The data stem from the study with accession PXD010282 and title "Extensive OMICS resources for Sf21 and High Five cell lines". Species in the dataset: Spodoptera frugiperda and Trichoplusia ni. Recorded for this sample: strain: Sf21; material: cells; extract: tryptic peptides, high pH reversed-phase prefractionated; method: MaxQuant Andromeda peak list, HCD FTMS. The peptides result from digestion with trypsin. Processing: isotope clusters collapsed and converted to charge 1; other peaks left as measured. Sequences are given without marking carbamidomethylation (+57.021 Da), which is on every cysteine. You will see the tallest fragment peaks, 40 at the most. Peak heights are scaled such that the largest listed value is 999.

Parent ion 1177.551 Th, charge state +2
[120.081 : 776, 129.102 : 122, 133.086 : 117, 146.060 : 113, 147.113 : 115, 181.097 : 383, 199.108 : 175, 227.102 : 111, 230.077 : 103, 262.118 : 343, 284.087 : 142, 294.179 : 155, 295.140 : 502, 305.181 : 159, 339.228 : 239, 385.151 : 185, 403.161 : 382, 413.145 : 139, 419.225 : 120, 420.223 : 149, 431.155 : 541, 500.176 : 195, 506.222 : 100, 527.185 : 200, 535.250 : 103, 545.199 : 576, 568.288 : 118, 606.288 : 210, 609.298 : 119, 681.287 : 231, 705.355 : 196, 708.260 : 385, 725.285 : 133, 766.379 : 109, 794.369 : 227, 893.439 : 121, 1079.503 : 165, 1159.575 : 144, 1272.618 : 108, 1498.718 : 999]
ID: EN(-nh3)GFNPTIPESGYFIVADWSK
Match confidence: 70%
Neutral mass: 2353.087 Da
Fragment assignments: 147.113 = y1, 420.223 = y3, 535.250 = y4, 606.288 = y5, 705.355 = y6, 1272.618 = y11, 1498.718 = y13, 284.087 = b3, 431.155 = b4, 545.199 = b5, 129.102 = y1-H2O, 413.145 = b4-H2O, 527.185 = b5-H2O, 725.285 = b7-H2O, 403.161 = a4, 181.097 = int(PT-H2O), 199.108 = int(PT), 227.102 = int(PE), 262.118 = int(FN), 681.287 = int(PESGYF), 120.081 = F immonium